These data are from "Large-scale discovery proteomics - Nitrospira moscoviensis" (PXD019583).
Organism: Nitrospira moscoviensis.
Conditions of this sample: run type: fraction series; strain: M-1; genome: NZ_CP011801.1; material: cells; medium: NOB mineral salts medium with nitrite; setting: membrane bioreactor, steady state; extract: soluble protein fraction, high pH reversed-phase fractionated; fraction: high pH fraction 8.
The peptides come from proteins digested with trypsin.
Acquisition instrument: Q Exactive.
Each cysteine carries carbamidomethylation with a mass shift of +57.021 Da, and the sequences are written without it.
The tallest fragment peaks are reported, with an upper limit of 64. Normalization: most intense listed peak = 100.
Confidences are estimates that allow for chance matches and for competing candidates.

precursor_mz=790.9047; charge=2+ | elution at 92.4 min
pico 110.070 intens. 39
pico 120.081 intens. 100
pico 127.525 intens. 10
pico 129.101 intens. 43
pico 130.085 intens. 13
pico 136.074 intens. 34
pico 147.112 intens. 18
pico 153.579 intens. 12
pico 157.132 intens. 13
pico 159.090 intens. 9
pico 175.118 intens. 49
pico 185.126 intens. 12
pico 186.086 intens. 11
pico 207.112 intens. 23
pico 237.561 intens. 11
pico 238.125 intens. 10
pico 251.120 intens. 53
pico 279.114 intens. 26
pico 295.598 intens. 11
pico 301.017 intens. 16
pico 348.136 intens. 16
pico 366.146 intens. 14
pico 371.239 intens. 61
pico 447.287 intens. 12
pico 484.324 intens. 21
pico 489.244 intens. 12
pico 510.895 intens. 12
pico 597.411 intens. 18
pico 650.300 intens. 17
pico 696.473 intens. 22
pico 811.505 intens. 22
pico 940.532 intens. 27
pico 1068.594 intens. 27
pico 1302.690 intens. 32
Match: MFSFQEDVLLPVR
Confidence in the match: 99%
Modified residues: none | Chemical formula: C73H113N17O20S | Backbone bonds with an ion: 10 of 12 | Source protein: Cell division protein FtsZ (ftsZ, A0A0K2G883) | Position in protein: 1-13 | Organism: Nitrospira moscoviensis | Measured neutral mass: 1579.795 Da
Fragment annotation:
immonium F	120.081
y1+	175.118
a2+	251.120
b2+	279.114
b3-H2O+	348.136
b3+	366.146
y3+	371.239
y4+	484.324
y5+	597.411
y6+	696.473
y7+	811.505
y8+	940.532
y9+	1068.594
y11+	1302.690